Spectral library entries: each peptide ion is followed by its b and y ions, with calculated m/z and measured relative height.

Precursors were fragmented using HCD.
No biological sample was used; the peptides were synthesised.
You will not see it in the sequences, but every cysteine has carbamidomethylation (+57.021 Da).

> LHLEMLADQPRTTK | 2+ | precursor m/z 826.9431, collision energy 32
1402.74/56 "y12"
1289.65/43 "y11"
1160.61/23 "y10"
1051.52/2 "b9"
1029.57/25 "y9"
923.47/9 "b8"
916.48/25 "y8"
845.45/13 "y7"
808.44/5 "b7"
770.40/24 "y13^2+"
753.89/2 "b13^2+"
737.40/9 "b6"
730.42/37 "y6"
701.87/7 "y12^2+"
624.32/15 "b5"
602.36/17 "y5"
515.29/1 "y9^2+"
505.31/1 "y4"
493.28/20 "b4"
364.23/38 "b3"
251.15/100 "b2"
147.11/2 "y1"

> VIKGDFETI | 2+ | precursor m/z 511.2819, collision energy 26
922.49/11 "y8"
890.46/60 "b8"
809.40/58 "y7"
789.41/87 "b7"
681.31/1 "y6"
660.37/9 "b6"
513.30/10 "b5"
445.73/25 "b8^2+"
395.21/15 "b7^2+"
362.19/2 "y3"
341.25/2 "b3"
330.69/1 "b6^2+"
233.15/100 "y2"
213.16/24 "b2"
132.10/67 "y1"

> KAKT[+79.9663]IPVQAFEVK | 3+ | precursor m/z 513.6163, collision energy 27
917.51/32 "y8"
820.46/23 "y7"
818.45/11 "b7"
721.39/100 "y6"
705.87/8 "y12^2+"
647.33/19 "b11^2+"
622.33/12 "b5"
593.33/74 "y5"
582.81/5 "b10^2+"
522.29/24 "y4"
515.80/13 "y9^2+"
509.28/7 "b9^2+"
473.76/11 "b8^2+"
459.26/86 "y8^2+"
409.73/20 "b7^2+"
375.22/5 "y3"
361.20/6 "y6^2+"
360.20/11 "b6^2+"
328.23/12 "b3"
246.18/43 "y2"
200.14/5 "b2"
147.11/23 "y1"

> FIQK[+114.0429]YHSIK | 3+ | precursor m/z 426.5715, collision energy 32
1017.55/7 "y7"
889.49/26 "y6"
647.35/52 "y5"
565.82/17 "y8^2+"
509.28/17 "y7^2+"
484.29/60 "y4"
445.25/17 "y6^2+"
389.22/5 "b3"
347.23/85 "y3"
324.18/5 "y5^2+"
261.16/24 "b2"
260.20/31 "y2"
242.65/5 "y4^2+"
147.11/100 "y1"

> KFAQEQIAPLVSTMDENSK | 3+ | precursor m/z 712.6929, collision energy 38
1220.58/28 "y11"
1126.63/22 "b10"
1123.53/17 "y10"
1010.45/53 "y9"
916.49/80 "b8"
911.38/96 "y8"
845.45/59 "b7"
824.35/40 "y7"
732.37/100 "b6"
723.30/50 "y6"
604.31/27 "b5"
592.26/56 "y5"
507.27/12 "b9^2+"
477.23/40 "y4"
475.27/14 "b4"
458.75/5 "b8^2+"
423.23/6 "b7^2+"
366.69/23 "b6^2+"
348.19/42 "y3"
347.21/10 "b3"
302.66/13 "b5^2+"
276.17/5 "b2"
234.14/28 "y2"
147.11/32 "y1"

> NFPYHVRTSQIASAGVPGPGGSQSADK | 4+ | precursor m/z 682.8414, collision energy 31
1230.60/1 "b10"
1000.47/19 "y11"
903.42/26 "y10"
864.94/14 "b16^2+"
846.40/21 "y9"
815.41/63 "b15^2+"
786.90/6 "b14^2+"
770.39/2 "b23^3+"
751.38/12 "b13^2+"
749.34/15 "y8"
707.86/13 "b12^2+"
693.34/3 "y16^2+"
692.32/7 "y7"
672.35/10 "b11^2+"
659.29/1 "b5"
635.30/4 "y6"
615.80/8 "b10^2+"
548.27/1 "y5"
500.74/100 "y11^2+"
452.21/8 "y10^2+"
423.70/57 "y9^2+"
420.21/3 "y4"
359.17/2 "b3"
262.14/2 "y2"
262.12/4 "b2"
147.11/4 "y1"

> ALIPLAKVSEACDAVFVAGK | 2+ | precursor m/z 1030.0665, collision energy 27
1784.96/3 "b17"
1761.92/10 "y17"
1685.89/2 "b16"
1551.78/4 "y15"
1538.82/5 "b15"
1480.75/9 "y14"
1368.72/3 "b13"
1352.65/12 "y13"
1253.58/15 "y12"
1166.55/3 "y11"
1093.66/2 "b11"
1037.51/5 "y10"
966.47/2 "y9"
938.01/8 "y18^2+"
893.58/2 "b9"
881.46/100 "y17^2+"
843.45/3 "b16^2+"
806.55/9 "b8"
776.40/6 "y15^2+"
769.92/7 "b15^2+"
740.88/2 "y14^2+"
720.38/6 "b14^2+"
707.48/2 "b7"
691.41/5 "y7"
620.38/2 "y6"
579.39/5 "b6"
521.31/9 "y5"
508.35/2 "b5"
395.27/3 "b4"
374.24/5 "y4"
298.21/4 "b3"
275.17/12 "y3"
204.13/5 "y2"
185.13/8 "b2"
147.11/2 "y1"

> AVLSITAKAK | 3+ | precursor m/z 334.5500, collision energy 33
718.45/54 "y7"
631.41/29 "y6"
518.33/100 "y5"
417.28/35 "y4"
371.23/2 "b4"
359.73/2 "y7^2+"
346.24/31 "y3"
316.21/2 "y6^2+"
284.20/2 "b3"
218.15/28 "y2"
171.11/27 "b2"
147.11/11 "y1"

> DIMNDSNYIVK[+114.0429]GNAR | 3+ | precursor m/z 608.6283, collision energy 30
1350.68/5 "y11"
1235.65/8 "y10"
1148.62/12 "y9"
1034.57/23 "y8"
953.37/6 "b8"
871.51/54 "y7"
854.93/3 "y14^2+"
798.38/24 "y13^2+"
789.86/9 "b13^2+"
758.43/100 "y6"
732.86/20 "y12^2+"
704.33/2 "b11^2+"
675.84/13 "y11^2+"
659.36/81 "y5"
618.33/6 "y10^2+"
589.23/2 "b5"
574.81/3 "y9^2+"
517.79/4 "y8^2+"
474.20/2 "b4"
436.26/6 "y7^2+"
417.22/94 "y4"
379.72/21 "y6^2+"
360.20/7 "y3"
360.16/3 "b3"
330.18/13 "y5^2+"
246.16/6 "y2"
229.12/60 "b2"
175.12/8 "y1"